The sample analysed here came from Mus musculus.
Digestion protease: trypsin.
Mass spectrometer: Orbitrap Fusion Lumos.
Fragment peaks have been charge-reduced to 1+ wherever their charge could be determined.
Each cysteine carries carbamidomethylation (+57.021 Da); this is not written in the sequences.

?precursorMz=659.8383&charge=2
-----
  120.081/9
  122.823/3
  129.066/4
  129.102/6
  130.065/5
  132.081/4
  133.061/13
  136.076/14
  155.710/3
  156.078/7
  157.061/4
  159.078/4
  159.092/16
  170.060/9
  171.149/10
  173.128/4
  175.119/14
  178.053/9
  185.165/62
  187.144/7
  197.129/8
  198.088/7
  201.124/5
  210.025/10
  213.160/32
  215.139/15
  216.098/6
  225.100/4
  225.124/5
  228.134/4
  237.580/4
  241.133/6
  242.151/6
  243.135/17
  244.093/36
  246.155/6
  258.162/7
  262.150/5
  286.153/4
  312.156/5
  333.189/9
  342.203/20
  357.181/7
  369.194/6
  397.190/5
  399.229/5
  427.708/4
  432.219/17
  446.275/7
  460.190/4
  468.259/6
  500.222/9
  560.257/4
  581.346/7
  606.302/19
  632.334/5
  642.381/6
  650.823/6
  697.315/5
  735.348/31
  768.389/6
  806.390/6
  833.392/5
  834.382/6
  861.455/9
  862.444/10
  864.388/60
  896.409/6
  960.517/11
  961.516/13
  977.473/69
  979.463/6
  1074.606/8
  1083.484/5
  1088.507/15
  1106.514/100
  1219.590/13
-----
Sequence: VLELEECLGTR
Estimated confidence: confident, 99%
Mods: only the fixed ones
Chemical formula: C55H95N15O20S
Cleavages seen: 9 of 10
Measured neutral mass: 1317.662 Da
Annotated peaks: internal-GT at 159.078, y1 at 175.119, a2 at 185.165, b2 at 213.160, internal-LE-28 at 215.139, internal-LE-18 at 225.124, internal-LE at 243.135, y3 at 333.189, b3 at 342.203, y4 at 446.275, internal-ECLG at 460.190, y5 at 606.302, y6 at 735.348, y7 at 864.388, y8 at 977.473, y9-18 at 1088.507, y9 at 1106.514, y10 at 1219.590